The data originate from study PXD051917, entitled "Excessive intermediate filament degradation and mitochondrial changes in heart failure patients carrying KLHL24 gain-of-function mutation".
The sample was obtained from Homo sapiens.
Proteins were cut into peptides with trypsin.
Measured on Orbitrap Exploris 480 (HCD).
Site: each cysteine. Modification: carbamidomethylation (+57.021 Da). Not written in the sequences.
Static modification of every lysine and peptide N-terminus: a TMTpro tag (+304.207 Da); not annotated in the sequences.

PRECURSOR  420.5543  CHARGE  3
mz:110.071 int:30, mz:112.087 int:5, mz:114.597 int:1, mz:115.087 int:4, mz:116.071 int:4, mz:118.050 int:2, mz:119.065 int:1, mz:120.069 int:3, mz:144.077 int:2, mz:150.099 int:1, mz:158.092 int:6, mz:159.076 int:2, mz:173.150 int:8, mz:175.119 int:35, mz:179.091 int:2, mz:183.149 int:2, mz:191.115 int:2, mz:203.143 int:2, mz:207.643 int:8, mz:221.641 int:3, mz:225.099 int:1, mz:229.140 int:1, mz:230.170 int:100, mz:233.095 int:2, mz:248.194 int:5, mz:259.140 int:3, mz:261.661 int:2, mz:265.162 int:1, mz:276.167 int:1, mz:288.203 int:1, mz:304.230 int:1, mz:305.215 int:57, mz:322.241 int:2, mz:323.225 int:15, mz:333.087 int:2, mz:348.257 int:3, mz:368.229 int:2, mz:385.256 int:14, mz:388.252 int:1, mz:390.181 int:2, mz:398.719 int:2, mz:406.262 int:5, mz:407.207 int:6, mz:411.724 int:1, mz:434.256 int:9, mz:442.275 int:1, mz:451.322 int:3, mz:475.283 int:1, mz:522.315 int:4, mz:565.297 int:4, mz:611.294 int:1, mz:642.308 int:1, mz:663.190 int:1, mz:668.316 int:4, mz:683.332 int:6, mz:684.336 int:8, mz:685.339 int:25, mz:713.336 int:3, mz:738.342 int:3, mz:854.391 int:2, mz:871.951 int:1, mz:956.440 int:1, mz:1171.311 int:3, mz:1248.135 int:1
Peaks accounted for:
* 175.119 = y1 +R
* 288.203 = y2 +I
* 385.256 = y3 +P
* 522.315 = y4 +H
* 261.661 = y4^2
* 854.391 = y7 +CGD
* 406.262 = b1 +T
* 738.342 = b4 +CGD
* 158.092 = y1-NH3
* 368.229 = y3-NH3
* 333.087 = CGD internal
* 110.071 = Imm-H
* 112.087 = Imm-R-NH3
* 305.215 = tag ion
Ranking:
  TCGDHPIR: 99%
Modified residues: only the fixed ones
Cleavages seen: 5 of 7
Protein match: DET1 homolog (DET1, Q7L5Y6)
Protein's organism: Homo sapiens
Neutral mass: 1258.641 Da
Order taken from the database: C2-D4